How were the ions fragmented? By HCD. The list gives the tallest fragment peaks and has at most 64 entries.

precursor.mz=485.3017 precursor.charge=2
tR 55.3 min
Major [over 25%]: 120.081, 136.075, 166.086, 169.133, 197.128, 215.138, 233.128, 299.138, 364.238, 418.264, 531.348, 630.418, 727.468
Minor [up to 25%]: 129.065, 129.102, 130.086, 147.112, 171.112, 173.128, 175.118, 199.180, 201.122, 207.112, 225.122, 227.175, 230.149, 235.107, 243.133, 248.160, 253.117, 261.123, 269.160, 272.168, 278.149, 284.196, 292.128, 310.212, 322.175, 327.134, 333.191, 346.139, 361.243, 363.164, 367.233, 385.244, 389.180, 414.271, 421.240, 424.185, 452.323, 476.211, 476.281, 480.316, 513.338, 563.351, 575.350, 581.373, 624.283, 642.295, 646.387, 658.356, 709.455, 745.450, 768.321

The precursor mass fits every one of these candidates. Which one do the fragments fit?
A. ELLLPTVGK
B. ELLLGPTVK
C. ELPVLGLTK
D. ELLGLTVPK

The answer is C. b and y ions matched: 4 for A, 4 for B, 9 for C and 4 for D.

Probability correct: 0.99
Labelled peaks: 129.102: y1-H2O, 130.086: y1-NH3, 147.112: y1, 169.133: int(PV-CO), 171.112: int(LG), 197.128: int(PV), 201.122: y4-NH3^2, 215.138: a2, 225.122: b2-H2O, 230.149: y2-H2O, 243.133: b2, 248.160: y2, 284.196: int(LGL), 310.212: int(LPV), 322.175: b3-H2O, 361.243: y3, 364.238: y7^2, 367.233: int(PVLG), 385.244: int(LGLT), 418.264: y4, 421.240: b4-H2O, 480.316: int(PVLGL), 513.338: y5-H2O, 531.348: y5, 630.418: y6, 709.455: y7-H2O, 727.468: y7